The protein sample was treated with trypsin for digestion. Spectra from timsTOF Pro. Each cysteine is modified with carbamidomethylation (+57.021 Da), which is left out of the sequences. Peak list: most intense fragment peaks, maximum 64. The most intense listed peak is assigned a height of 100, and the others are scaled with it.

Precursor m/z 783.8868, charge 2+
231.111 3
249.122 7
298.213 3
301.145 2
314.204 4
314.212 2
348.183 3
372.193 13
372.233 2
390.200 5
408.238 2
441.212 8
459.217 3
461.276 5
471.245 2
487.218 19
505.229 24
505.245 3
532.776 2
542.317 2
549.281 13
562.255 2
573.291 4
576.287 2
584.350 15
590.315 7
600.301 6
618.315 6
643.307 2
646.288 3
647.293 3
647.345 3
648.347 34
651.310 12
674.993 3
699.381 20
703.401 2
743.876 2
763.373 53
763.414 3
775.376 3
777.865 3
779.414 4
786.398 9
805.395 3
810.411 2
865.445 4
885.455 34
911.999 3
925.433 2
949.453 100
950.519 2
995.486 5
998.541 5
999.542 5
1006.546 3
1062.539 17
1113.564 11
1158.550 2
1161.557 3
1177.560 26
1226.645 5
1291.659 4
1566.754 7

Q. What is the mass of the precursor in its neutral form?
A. The expression (m/z − 1.00728) × 2 evaluates to 1565.759 Da.

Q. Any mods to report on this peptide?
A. Yes. Modification(s): oxidation on M10.

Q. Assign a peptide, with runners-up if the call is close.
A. EFLDIWDVNM[+15.9949]LR (prob. 0.99)

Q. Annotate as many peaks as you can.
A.
m/z 249.122: a2
m/z 372.193: b3-H2O
m/z 390.200: b3
m/z 487.218: b4-H2O
m/z 505.229: b4
m/z 549.281: y4
m/z 584.350: y5-CH4SO
m/z 590.315: a5
m/z 600.301: b5-H2O
m/z 618.315: b5
m/z 648.347: y5
m/z 699.381: y6-CH4SO
m/z 763.373: y6
m/z 775.376: precursor-NH3^2+
m/z 885.455: y7-CH4SO
m/z 949.453: y7
m/z 998.541: y8-CH4SO
m/z 999.542: y8-CH4SO iso1
m/z 1062.539: y8
m/z 1113.564: y9-CH4SO
m/z 1177.560: y9
m/z 1226.645: y10-CH4SO
m/z 1566.754: precursor

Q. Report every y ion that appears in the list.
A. y4, y5, y6, y7, y8 and y9.

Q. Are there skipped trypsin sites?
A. No missed sites.

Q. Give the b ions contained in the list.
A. b3, b4 and b5.